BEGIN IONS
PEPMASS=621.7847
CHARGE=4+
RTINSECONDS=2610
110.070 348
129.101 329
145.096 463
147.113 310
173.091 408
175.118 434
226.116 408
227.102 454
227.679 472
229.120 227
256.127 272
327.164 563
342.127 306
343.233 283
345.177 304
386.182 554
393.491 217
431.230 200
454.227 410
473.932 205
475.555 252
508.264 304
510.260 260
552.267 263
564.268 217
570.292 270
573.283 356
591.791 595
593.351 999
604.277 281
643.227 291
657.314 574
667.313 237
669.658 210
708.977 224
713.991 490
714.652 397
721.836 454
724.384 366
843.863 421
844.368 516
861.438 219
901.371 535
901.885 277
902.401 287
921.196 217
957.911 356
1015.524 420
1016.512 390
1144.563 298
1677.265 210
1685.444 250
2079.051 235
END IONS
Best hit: TATAPQLDDEEMYSAHMPAHLR
Chance of being right: 0.99
Also possible: nothing close
Molecular formula: C105H162N30O36S2
Mass error: -4.5 ppm
Intensity explained: 54%
Backbone bonds with an ion: 13 of 21
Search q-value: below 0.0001
From protein: Marginal zone B- and B1-cell-specific protein (MZB1, Q8WU39)
Observed mass: 2483.110 Da
Specificity: one end was not made by the enzyme
Residues whose order the peaks leave open: T1-A2, T3-A4, P5-Q6, D9-E10, S14-A15, P18-L21
Interpreted peaks: [(110.070, "Imm-H"), (145.096, "a2+"), (173.091, "b2+"), (175.118, "y1+"), (226.116, "int. PQ"), (256.127, "b3-H2O+"), (327.164, "b4-H2O+"), (345.177, "b4+"), (431.230, "y7++"), (454.227, "int. PQLD"), (510.260, "y9++"), (552.267, "b6-H2O+"), (570.292, "b6+"), (591.791, "y10++"), (593.351, "y5+"), (657.314, "y11++"), (713.991, "y18+++"), (721.836, "y12++"), (724.384, "y6+"), (843.863, "y14++"), (844.368, "y14++ isotope"), (861.438, "y7+"), (901.371, "y15++"), (957.911, "y16++")]

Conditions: Species sampled: Homo sapiens. Conditions of this sample: material: colon biopsy tissue; clinical group: severe ulcerative colitis; treatment: none (no infliximab history). The digestion used trypsin. Acquisition: HCD on Orbitrap Exploris 480.